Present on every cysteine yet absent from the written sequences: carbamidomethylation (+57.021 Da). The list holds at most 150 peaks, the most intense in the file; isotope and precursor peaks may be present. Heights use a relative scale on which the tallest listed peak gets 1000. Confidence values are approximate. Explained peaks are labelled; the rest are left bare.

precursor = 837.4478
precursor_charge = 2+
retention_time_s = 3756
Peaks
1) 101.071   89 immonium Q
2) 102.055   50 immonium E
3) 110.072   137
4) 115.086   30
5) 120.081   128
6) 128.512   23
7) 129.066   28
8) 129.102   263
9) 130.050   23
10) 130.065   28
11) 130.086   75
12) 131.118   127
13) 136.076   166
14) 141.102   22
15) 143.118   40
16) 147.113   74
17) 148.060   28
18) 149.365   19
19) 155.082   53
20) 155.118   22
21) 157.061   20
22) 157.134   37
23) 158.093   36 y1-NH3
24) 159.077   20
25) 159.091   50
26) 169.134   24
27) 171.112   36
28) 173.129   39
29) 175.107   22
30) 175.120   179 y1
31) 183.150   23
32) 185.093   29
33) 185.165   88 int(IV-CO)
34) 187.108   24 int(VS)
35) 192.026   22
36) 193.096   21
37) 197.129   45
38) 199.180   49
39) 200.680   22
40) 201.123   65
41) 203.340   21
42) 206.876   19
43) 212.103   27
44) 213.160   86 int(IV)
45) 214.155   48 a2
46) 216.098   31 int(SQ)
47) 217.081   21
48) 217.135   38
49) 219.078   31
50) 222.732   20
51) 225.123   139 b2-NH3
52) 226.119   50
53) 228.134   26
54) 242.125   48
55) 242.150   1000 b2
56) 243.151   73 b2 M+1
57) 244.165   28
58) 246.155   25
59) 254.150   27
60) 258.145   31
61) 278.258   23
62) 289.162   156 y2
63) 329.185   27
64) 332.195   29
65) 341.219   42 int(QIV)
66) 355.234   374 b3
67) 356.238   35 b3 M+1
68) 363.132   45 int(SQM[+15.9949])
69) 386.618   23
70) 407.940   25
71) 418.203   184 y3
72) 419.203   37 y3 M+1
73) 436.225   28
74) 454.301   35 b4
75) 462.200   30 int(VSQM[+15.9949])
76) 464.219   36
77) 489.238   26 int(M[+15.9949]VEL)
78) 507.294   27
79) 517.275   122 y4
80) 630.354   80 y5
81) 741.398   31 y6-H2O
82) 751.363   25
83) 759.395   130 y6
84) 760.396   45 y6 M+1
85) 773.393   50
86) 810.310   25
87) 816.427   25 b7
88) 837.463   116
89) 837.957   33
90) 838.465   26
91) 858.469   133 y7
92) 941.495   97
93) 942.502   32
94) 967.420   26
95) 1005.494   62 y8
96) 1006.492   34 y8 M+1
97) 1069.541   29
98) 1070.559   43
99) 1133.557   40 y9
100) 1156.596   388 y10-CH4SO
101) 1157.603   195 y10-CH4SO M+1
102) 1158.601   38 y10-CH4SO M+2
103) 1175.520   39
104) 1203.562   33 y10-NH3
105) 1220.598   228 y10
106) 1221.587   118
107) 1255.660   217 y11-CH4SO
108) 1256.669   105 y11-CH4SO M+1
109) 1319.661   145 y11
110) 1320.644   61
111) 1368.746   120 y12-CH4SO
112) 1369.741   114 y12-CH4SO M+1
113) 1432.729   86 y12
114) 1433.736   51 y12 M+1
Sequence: IQIVSQM[+15.9949]VELVENR - 99%
Elemental formula: C71H124N20O24S | Monoisotopic mass: 1672.8818 Da | Matched intensity: 62% | Cleavages seen: 12 of 13 | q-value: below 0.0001 | Taxon: Homo sapiens | Neutral mass: 1672.881 Da | Residues the ladder does not order: I1-Q2

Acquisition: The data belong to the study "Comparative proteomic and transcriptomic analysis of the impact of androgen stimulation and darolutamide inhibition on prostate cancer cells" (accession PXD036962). Taxonomy: Homo sapiens. Recorded for this sample: strain: VCaP; material: prostate cancer cell line. The digesting enzyme was trypsin. Instrument: Q Exactive Plus (fragmentation by HCD).